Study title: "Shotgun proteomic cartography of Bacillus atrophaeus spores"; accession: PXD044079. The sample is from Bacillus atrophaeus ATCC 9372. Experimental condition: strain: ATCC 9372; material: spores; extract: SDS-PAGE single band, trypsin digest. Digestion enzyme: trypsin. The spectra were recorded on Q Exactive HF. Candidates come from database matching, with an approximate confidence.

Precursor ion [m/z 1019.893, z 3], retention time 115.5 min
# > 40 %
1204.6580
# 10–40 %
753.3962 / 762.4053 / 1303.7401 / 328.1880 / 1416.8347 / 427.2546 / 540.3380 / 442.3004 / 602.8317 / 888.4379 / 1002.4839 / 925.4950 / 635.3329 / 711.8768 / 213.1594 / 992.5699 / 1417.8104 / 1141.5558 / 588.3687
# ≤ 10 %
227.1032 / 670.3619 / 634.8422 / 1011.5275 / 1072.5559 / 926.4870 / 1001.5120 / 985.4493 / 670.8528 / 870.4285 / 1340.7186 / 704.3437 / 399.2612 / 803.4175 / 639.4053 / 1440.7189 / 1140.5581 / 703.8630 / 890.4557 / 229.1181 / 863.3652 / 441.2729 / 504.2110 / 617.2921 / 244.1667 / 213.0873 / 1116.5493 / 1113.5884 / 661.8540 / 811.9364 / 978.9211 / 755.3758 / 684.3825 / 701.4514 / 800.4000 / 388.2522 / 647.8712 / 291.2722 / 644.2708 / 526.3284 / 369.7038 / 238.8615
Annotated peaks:
| m/z | ion |
|---|---|
| 388.2522 | y4+ |
| 588.3687 | y6+ +SL |
| 701.4514 | y7+ +L |
| 992.5699 | y9+ +YQ |
| 1204.6580 | y11+ +PD |
| 602.8317 | y11++ |
| 1303.7401 | y12+ +V |
| 1416.8347 | y13+ +I |
| 213.1594 | b2+ +VL |
| 328.1880 | b3+ +D |
| 427.2546 | b4+ +V |
| 540.3380 | b5+ +I |
| 639.4053 | b6+ +V |
| 1141.5558 | b10+ |
| 635.3329 | b11++ +K |
| 1340.7186 | b12+ +A |
| 670.8528 | b12++ |
| 661.8540 | b12-H2O++ |
| 399.2612 | a4+ |
| 213.0873 | int. PD |
| 229.1181 | int. LD |
| 441.2729 | int. LDVI |
| 504.2110 | int. PDYQ |
| 617.2921 | int. PDYQL |
Matches:
1. VLDVIVN[+0.9840]EEEKATTVIVPDYQLSLAIGK (moderate, 65%)
2. VLDVIVNEEEKATTVIVPDYQLSLAIGK as its M+1 isotope (very weak, 10%)
Deamidation and a 13C precursor both add about 1 Da.
Neutral mass: 3056.657 Da